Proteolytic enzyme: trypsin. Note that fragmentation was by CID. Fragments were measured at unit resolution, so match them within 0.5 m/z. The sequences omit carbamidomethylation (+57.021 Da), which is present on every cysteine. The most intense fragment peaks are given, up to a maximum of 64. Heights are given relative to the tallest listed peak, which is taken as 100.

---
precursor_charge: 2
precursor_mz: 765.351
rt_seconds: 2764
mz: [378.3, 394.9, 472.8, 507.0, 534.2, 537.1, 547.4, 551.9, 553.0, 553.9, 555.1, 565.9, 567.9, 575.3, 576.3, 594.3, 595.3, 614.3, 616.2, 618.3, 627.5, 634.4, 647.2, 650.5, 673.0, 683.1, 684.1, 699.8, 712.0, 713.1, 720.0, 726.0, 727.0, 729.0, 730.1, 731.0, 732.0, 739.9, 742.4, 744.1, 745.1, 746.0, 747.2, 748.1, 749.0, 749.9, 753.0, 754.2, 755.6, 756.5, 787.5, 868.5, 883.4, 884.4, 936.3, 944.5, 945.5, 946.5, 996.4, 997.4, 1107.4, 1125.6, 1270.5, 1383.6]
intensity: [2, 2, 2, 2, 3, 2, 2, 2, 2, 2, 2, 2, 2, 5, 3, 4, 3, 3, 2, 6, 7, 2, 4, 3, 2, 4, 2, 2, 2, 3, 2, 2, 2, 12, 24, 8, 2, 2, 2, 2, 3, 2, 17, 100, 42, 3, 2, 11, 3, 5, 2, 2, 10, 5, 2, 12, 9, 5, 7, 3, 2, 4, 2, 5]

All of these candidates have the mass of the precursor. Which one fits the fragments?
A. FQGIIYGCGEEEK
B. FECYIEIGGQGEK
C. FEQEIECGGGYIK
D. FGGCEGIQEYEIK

C, FEQEIECGGGYIK. How many b and y ions match? 5 for A, 5 for B, 13 for C and 5 for D.

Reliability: high, 99%
Peaks accounted for:
y6	594.3
y7	754.2
y8	883.4
y9	996.4
y10	1125.6
y11++	627.5
b4	534.2
b5	647.2
b7	936.3
b11	1270.5
b12	1383.6
y8 13C	884.4
y9 13C	997.4